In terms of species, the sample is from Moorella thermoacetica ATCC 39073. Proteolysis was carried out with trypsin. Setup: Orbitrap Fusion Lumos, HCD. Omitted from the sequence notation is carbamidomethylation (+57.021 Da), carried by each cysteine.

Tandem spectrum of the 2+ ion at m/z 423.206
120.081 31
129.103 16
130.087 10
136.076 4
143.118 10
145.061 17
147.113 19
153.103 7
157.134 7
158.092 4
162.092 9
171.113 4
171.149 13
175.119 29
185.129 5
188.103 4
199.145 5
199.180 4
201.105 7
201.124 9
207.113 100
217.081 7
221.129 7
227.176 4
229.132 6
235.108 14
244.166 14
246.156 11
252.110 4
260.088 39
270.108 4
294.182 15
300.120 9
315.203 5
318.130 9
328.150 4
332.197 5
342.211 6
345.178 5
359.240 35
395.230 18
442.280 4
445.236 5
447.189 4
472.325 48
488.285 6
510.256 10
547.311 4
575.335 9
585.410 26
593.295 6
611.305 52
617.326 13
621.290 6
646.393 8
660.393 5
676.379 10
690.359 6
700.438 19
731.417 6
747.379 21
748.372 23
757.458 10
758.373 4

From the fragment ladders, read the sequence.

For the precursor at m/z 423.206 in charge state 2+, the neutral mass is 844.397 Da.

y series | from C-terminus | start H2O + H+ (19.018):
y1 147.113: +128.095 = K
y2 294.182: +147.069 = F
y3 395.230: +101.048 = T
y4 510.256: +115.026 = D
y5 611.305: +101.049 = T
y6 758.373: +147.068 = F
Interval from the last y ion to the full peptide (MH+): 87.03 = S

The peptide comes out as SFTDTFK, calculated mass 844.397 Da.

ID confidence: confident
Peak identities: 147.113: y1; 294.182: y2; 395.230: y3; 510.256: y4; 611.305: y5; 758.373: y6; 235.108: b2; 129.103: y1-H2O; 130.087: y1-NH3; 593.295: y5-H2O; 207.113: a2; 300.120: int(TDT-H2O); 318.130: int(TDT); 120.081: immonium F
Probable co-eluting peptide: SGDLLLAR (2+, m/z 422.75): 145.061: b2; 175.119: y1; 246.156: y2; 260.088: b3; 359.240: y3; 472.325: y4; 585.410: y5; 700.438: y6; 757.458: y7